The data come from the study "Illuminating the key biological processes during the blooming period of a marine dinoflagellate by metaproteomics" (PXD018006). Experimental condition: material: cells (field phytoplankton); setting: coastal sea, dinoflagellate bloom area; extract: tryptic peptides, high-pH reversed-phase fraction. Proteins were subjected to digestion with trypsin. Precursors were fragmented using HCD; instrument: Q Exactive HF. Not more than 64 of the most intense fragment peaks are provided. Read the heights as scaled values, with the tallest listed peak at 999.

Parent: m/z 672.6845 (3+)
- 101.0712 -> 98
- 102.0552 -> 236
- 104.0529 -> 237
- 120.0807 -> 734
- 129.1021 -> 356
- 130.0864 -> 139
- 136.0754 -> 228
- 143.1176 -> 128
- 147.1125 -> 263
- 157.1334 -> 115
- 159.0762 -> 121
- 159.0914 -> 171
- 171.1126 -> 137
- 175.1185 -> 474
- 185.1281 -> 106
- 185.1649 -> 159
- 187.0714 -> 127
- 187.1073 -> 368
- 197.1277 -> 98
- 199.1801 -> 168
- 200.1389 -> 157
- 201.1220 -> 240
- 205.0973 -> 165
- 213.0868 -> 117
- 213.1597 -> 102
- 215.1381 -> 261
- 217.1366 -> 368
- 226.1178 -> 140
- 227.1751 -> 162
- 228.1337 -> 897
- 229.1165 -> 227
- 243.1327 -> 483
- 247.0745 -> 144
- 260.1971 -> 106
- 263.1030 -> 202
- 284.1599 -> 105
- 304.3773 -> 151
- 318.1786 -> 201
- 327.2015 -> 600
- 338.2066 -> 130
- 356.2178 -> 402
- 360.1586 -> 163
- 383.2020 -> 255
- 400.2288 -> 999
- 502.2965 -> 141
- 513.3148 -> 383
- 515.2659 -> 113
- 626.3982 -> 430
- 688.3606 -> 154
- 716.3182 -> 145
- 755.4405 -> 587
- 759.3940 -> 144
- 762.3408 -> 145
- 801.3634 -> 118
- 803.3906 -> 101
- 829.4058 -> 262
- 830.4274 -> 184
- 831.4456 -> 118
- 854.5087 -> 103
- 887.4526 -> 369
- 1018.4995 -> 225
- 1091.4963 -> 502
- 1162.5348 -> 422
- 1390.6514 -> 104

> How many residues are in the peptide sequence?
The peptide is 17 residues long.

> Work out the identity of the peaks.
y_1 at 175.1185; y_3 at 400.2288; y_4 at 513.3148; y_5 at 626.3982; y_6 at 755.4405; y_7 at 854.5087; b_6 at 716.3182; b_7 at 829.4058; b_9 at 1091.4963; b_10 at 1162.5348; b_12 at 1390.6514; y_3-NH3 at 383.2020; b_2-H2O at 213.0868; int. ELI-H2O at 338.2066; int. ELI at 356.2178; imm. Q at 101.0712; imm. E at 102.0552; imm. F at 120.0807

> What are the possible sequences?
(+42.01)-TSVDRDLFDAVELIPQR
Assignment confidence: 98%

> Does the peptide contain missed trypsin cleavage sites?
1, namely after R5.

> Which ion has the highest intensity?
Peak m/z 400.2288 -> y_3: the last 3 residues (PQR), charge 1+.

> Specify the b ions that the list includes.
b6, b7, b9, b10 and b12.